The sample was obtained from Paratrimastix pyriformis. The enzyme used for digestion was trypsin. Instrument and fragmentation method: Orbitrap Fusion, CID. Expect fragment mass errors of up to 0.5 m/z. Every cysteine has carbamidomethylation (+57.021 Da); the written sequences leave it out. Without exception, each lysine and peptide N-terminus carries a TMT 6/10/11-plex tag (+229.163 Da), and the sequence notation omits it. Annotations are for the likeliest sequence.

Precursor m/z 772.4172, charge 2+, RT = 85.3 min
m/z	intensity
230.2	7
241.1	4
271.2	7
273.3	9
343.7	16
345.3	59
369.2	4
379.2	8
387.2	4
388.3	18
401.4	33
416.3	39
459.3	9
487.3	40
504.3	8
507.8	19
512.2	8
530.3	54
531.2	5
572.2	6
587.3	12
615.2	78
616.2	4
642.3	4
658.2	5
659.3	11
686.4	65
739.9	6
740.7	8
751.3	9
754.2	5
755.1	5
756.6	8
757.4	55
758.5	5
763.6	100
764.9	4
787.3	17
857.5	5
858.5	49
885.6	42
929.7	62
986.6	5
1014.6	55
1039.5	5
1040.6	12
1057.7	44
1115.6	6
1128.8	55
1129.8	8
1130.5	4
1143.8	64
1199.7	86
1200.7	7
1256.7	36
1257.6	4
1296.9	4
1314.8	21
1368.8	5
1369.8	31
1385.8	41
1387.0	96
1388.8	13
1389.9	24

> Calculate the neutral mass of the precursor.
1542.820 Da, which is the difference m/z − 1.00728 multiplied by 2.

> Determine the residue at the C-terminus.
Arginine [R].

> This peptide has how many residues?
Length: 12 residues.

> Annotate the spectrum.
763.6 = parent-H2O²⁺ | 1199.7 = y11 | 615.2 = b4 | 686.4 = b5 | 1143.8 = b9 | 929.7 = y8 | 345.3 = b1 | 1128.8 = y10 | 1014.6 = b8 | 757.4 = b6 | 530.3 = y4 | 858.5 = y7 | 1057.7 = y9 | 885.6 = b7 | 487.3 = b3 | 416.3 = b2 | 1256.7 = b10 | 401.4 = y3 | 1369.8 = b11 | 388.3 = a2 | 787.3 = y6 | 1040.6 = y9-NH3 | 587.3 = a4 | 659.3 = y5 | 459.3 = a3 | 1129.8 = y10 M+1 | 1200.7 = y11 M+1 | 271.2 = y2-NH3 | 1115.6 = a9 | 531.2 = y4 M+1 | 857.5 = a7 | 1039.5 = y9-H2O | 986.6 = a8 | 758.5 = b6 M+1 | 1257.6 = b10 M+1 | 642.3 = y5-NH3 | 616.2 = b4 M+1

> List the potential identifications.
* DAAQAAQEELLR | 99%

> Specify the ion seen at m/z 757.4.
Peak at m/z 757.4, assigned b6: the first 6 residues (DAAQAA), charge 1+.

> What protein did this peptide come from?
Uncharacterized protein (PAPYR_9296, A0ABQ8U8R2), residues 201 to 212.

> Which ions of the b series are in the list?
b1, b2, b3, b4, b5, b6, b7, b8, b9, b10 and b11.